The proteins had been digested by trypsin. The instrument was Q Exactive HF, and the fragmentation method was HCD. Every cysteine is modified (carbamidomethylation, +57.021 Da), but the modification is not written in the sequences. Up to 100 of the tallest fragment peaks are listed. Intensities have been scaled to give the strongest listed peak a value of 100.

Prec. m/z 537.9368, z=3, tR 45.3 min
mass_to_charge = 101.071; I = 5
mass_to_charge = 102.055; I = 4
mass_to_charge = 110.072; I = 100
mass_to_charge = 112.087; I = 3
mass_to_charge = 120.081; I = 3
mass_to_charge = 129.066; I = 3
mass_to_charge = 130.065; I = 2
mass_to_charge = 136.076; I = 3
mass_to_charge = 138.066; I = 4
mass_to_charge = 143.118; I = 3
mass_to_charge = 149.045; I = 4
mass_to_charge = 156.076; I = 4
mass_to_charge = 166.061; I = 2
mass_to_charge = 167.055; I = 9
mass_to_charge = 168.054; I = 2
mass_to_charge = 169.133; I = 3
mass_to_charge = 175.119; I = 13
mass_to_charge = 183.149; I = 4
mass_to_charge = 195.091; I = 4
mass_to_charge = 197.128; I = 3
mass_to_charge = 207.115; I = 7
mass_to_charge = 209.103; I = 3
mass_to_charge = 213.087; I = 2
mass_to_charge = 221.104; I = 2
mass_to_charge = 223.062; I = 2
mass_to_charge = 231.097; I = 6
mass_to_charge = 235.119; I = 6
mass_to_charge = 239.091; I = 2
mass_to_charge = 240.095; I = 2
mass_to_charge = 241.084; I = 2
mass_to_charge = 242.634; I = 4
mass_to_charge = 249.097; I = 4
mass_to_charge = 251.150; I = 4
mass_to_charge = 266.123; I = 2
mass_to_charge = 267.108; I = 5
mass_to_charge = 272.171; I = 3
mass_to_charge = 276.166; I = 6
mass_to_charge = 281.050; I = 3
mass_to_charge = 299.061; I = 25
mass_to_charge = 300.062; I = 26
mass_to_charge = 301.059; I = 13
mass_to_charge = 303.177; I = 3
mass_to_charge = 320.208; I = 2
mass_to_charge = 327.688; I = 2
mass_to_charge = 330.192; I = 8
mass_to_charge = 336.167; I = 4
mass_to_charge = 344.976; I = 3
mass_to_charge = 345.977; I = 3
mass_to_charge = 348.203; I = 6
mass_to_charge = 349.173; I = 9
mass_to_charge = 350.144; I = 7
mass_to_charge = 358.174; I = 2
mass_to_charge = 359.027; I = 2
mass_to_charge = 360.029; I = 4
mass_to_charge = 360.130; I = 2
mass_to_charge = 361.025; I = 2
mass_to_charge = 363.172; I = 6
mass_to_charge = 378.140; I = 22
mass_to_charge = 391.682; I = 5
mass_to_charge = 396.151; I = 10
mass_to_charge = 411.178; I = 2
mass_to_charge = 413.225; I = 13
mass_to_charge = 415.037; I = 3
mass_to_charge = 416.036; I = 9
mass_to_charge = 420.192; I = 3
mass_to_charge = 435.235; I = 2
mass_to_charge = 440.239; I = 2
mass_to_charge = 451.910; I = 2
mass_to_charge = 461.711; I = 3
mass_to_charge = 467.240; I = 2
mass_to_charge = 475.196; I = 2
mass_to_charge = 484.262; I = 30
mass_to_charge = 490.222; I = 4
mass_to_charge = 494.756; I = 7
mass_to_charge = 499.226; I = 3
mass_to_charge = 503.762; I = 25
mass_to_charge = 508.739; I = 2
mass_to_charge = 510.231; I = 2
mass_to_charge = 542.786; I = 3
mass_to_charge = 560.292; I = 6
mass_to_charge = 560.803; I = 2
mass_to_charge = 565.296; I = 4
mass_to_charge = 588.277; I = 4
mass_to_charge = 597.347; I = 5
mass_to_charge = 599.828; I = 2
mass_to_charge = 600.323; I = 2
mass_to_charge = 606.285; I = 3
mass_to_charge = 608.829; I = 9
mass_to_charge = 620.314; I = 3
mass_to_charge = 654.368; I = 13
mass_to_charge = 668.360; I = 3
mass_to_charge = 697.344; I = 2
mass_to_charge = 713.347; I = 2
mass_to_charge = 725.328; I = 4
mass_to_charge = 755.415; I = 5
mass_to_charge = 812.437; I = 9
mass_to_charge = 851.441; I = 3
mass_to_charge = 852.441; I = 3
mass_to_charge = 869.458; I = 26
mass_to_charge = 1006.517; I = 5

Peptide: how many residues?
Its length is 15 residues.

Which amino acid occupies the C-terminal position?
Residue: arginine (R).

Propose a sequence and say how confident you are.
EEHPLHGGTGIAHTR
ID confidence: 98%

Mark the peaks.
y(1) +R at 175.12, y(2) +T at 276.17, y(3) +H at 413.23, y(3)^2+ at 207.12, y(4) +A at 484.26, y(4)^2+ at 242.63, y(5) +I at 597.35, y(6) +G at 654.37, y(6)^2+ at 327.69, y(7) +T at 755.42, y(8) +G at 812.44, y(9) +G at 869.46, y(9)^2+ at 435.24, y(10) +H at 1006.52, y(10)^2+ at 503.76, y(12)^2+ +PL at 608.83, y(13)^3+ +H at 451.91, b(3) +EEH at 396.15, b(5) +PL at 606.29, y(4)-NH3 at 467.24, y(9)-H2O at 851.44, y(10)-H2O^2+ at 494.76, y(12)-H2O^2+ at 599.83, y(13)-H2O^2+ at 668.36, b(2)-H2O at 241.08, b(3)-H2O at 378.14, b(4)-H2O at 475.20, b(5)-H2O at 588.28, b(6)-H2O^2+ at 363.17, b(7)-H2O^2+ at 391.68, b(8)-H2O^2+ at 420.19, b(10)-H2O^2+ at 499.23, a(1) at 102.06, a(2) at 231.10, internal AH at 209.10, internal HP at 235.12, internal EH-H2O at 249.10, internal LH at 251.15, internal EH at 267.11, internal HPL at 348.20, imm H at 110.07, imm R-NH3 at 112.09, y(9)-H2O 13C at 852.44